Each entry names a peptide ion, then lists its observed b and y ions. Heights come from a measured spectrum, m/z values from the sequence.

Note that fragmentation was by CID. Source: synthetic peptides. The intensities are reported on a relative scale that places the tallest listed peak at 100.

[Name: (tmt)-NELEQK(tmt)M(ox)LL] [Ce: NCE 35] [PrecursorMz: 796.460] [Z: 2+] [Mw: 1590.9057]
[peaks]
473.256 ... 50 = b2
586.340 ... 50 = b3
600.853 ... 50 = b6++
674.371 ... 100 = b7++
715.382 ... 50 = b4
730.913 ... 100 = b8++

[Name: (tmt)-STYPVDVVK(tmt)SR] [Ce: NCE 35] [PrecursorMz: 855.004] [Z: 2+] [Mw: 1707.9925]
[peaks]
317.202 ... 8 = b1
409.276 ... 4 = y5++
418.250 ... 20 = b2
564.851 ... 5 = y8++
581.313 ... 34 = b3
619.409 ... 6 = y3
646.382 ... 4 = y9++
678.366 ... 4 = b4
696.906 ... 5 = y10++
718.477 ... 7 = y4
724.432 ... 7 = b9++
767.948 ... 14 = b10++
777.434 ... 37 = b5
817.546 ... 100 = y5
892.461 ... 88 = b6
932.573 ... 10 = y6
991.530 ... 6 = b7
1031.641 ... 6 = y7
1090.598 ... 4 = b8
1128.694 ... 83 = y8
1291.757 ... 14 = y9
1392.805 ... 11 = y10
1447.856 ... 3 = b9
1534.888 ... 9 = b10

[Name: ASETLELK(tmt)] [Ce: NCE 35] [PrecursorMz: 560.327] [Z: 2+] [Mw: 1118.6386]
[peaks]
288.119 ... 2 = b3
366.247 ... 1 = y4++
376.276 ... 100 = y1
389.167 ... 9 = b4
416.771 ... 4 = y5++
481.292 ... 12 = y6++
489.360 ... 72 = y2
502.251 ... 40 = b5
524.808 ... 4 = y7++
618.402 ... 86 = y3
631.293 ... 29 = b6
731.486 ... 16 = y4
744.377 ... 38 = b7
832.534 ... 9 = y5
961.577 ... 4 = y6

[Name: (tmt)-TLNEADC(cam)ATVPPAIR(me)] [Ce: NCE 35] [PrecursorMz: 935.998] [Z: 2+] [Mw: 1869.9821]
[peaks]
331.218 ... 5 = b1
373.256 ... 1 = y3
444.302 ... 7 = b2
470.309 ... 4 = y4
557.290 ... 1 = y10++
558.345 ... 12 = b3
567.361 ... 100 = y5
657.330 ... 2 = y12++
666.430 ... 11 = y6
687.387 ... 25 = b4
758.425 ... 14 = b5
767.477 ... 13 = y7
838.515 ... 11 = y8
873.452 ... 85 = b6
998.545 ... 78 = y9
1033.482 ... 9 = b7
1104.519 ... 15 = b8
1113.572 ... 19 = y10
1184.609 ... 30 = y11
1205.567 ... 27 = b9
1304.635 ... 79 = b10
1313.652 ... 8 = y12
1401.688 ... 2 = b11
1427.695 ... 15 = y13
1540.779 ... 10 = y14
1682.862 ... 5 = b14

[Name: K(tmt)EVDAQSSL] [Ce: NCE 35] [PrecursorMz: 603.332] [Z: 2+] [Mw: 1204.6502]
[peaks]
219.134 ... 3 = y2
306.166 ... 10 = y3
386.724 ... 4 = b5++
434.225 ... 7 = y4
450.753 ... 10 = b6++
487.308 ... 12 = b2
494.269 ... 51 = b7++
505.262 ... 6 = y5
537.785 ... 100 = b8++
586.376 ... 56 = b3
620.289 ... 4 = y6
701.403 ... 7 = b4
719.357 ... 1 = y7
772.440 ... 11 = b5
900.499 ... 35 = b6
987.531 ... 10 = b7